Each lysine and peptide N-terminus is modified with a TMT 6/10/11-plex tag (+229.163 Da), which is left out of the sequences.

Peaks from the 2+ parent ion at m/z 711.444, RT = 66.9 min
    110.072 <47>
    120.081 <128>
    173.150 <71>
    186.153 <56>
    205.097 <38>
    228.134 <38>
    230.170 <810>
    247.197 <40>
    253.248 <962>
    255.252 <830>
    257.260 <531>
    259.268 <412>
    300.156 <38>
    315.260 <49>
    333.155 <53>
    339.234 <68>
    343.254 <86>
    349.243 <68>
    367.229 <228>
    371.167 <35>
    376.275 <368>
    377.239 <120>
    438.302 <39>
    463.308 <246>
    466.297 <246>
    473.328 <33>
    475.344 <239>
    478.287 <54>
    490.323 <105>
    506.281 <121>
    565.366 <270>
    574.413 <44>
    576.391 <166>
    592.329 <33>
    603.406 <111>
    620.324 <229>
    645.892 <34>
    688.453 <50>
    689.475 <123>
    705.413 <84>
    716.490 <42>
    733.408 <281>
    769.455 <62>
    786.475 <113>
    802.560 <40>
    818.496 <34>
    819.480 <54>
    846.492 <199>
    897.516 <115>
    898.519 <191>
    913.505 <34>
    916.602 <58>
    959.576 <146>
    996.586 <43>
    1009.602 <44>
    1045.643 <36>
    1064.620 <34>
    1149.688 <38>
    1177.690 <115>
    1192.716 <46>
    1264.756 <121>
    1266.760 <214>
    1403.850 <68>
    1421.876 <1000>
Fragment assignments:
376.275,y1 +K
463.308,y2 +S
576.391,y3 +L
689.475,y4 +I
802.560,y5 +L
916.602,y6 +N
1045.643,y7 +E
377.239,b1 +F
506.281,b2 +E
620.324,b3 +N
733.408,b4 +L
846.492,b5 +I
959.576,b6 +L
349.243,a1
478.287,a2
592.329,a3
705.413,a4
818.496,a5
1421.876,parent
120.081,imm(F)
230.170,intact tag
Shortlist:
* FENLILSK 0.99
Modified residues: only the fixed ones
Chemical formula: C61[13C]8H114N12[15N]2O17
Monoisotopic mass: 1420.8695 Da
Matched intensity: 42%
Backbone bonds with an ion: 7 of 7
Organism: Pisum sativum
Observed mass: 1420.873 Da
Order not fixed by the main ion series: none

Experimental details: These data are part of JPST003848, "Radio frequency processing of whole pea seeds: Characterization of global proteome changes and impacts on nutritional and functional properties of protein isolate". Material from Lathyrus oleraceus subsp. oleraceus was analysed. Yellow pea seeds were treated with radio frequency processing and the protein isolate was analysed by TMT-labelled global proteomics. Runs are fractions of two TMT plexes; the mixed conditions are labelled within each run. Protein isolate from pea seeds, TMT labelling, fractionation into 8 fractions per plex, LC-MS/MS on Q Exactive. Enzymatic digestion was performed using trypsin. What were the spectra measured on? Q Exactive.